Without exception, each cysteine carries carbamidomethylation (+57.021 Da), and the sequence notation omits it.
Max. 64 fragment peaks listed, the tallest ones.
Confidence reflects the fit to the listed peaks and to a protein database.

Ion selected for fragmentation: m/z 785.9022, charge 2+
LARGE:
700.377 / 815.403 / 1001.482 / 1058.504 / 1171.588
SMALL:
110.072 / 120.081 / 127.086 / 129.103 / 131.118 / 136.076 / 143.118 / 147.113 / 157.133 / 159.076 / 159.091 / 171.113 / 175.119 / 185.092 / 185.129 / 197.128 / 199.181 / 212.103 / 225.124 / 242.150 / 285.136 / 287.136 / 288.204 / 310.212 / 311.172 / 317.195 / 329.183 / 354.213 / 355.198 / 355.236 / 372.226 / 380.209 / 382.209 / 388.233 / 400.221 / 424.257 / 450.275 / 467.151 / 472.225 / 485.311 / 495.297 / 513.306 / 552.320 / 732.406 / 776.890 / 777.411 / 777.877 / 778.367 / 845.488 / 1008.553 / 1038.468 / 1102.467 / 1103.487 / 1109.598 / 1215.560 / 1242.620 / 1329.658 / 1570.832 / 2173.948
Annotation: 175.119 -> y1 | 317.195 -> y3 | 388.233 -> y4 | 700.377 -> y7 | 815.403 -> y8 | 1001.482 -> y9 | 1058.504 -> y10 | 1171.588 -> y11 | 1242.620 -> y12 | 1329.658 -> y13 | 171.113 -> b2 | 242.150 -> b3 | 329.183 -> b4 | 400.221 -> b5 | 513.306 -> b6 | 311.172 -> b4-H2O | 382.209 -> b5-H2O | 495.297 -> b6-H2O | 552.320 -> b7-H2O | 143.118 -> a2 | 372.226 -> a5 | 485.311 -> a6 | 157.133 -> internal-LA-CO | 159.076 -> internal-AS | 185.092 -> internal-PS | 185.129 -> internal-LA | 287.136 -> internal-SQA | 159.091 -> W immonium
Peptide candidates:
#1 GLASALGWDPSQAAAR (almost certain, 99%)
Mods: none | Calculated mass: 1569.7900 Da | Error: -0.1 ppm | Matched intensity: 75% | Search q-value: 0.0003 | Taxon: Enterobacter cloacae

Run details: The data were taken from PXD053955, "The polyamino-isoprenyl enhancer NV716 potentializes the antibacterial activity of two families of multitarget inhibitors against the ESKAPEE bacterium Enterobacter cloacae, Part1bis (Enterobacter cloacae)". The sample was prepared from Enterobacter cloacae. Sample conditions: strain: ATCC 23355; material: cell lysate; extract: streptavidin enrichment of click-labelled proteins. Digestion protease: trypsin. What were the spectra measured on? Q Exactive Plus. The peak lists were processed by MaxQuant, which moves fragments of known charge to their 1+ m/z.